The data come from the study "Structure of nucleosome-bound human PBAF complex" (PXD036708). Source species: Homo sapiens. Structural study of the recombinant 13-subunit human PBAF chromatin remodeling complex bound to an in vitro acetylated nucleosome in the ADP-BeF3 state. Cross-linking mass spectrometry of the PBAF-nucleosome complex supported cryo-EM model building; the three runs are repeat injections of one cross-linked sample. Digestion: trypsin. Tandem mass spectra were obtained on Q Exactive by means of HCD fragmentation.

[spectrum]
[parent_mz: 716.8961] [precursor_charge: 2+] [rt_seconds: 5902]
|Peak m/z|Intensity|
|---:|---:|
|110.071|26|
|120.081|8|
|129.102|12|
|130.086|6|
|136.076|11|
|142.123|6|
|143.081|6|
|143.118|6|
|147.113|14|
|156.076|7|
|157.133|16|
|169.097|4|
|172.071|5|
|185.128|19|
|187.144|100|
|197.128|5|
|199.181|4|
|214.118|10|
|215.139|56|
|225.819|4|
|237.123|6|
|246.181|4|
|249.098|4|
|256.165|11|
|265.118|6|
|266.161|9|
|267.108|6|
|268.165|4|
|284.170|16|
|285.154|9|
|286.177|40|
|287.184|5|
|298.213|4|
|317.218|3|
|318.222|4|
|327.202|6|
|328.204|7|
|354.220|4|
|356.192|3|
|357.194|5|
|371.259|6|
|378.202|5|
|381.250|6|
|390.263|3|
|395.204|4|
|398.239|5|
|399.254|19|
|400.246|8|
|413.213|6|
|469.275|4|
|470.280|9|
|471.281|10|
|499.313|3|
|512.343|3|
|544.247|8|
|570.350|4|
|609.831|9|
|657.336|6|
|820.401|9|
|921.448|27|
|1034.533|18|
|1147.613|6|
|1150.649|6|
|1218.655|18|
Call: TIALITYLMEHK (near certain, 99%)
Calculated mass: 1431.7796 Da; Precursor mass error: -1.3 ppm; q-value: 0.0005; Neutral mass: 1431.778 Da; Order not shown by the fragments: T1-I2, L8-M9
Ions assigned: 110.071: imm. H, 129.102: y1-H2O, 130.086: y1-NH3, 136.076: imm. Y, 147.113: y1, 157.133: internal IA-CO, 185.128: internal IA, 187.144: a2, 197.128: b2-H2O, 215.139: b2, 237.123: internal TY-CO, 249.098: internal EH-H2O, 265.118: internal TY, 266.161: y2-H2O, 267.108: internal EH, 268.165: b3-H2O, 284.170: y2, 286.177: b3, 298.213: internal IAL, 378.202: internal ITY, 381.250: b4-H2O, 395.204: y3-H2O, 399.254: b4, 413.213: y3, 512.343: b5, 609.831: y10^2, 657.336: y5, 820.401: y6, 921.448: y7, 1034.533: y8, 1147.613: y9, 1218.655: y10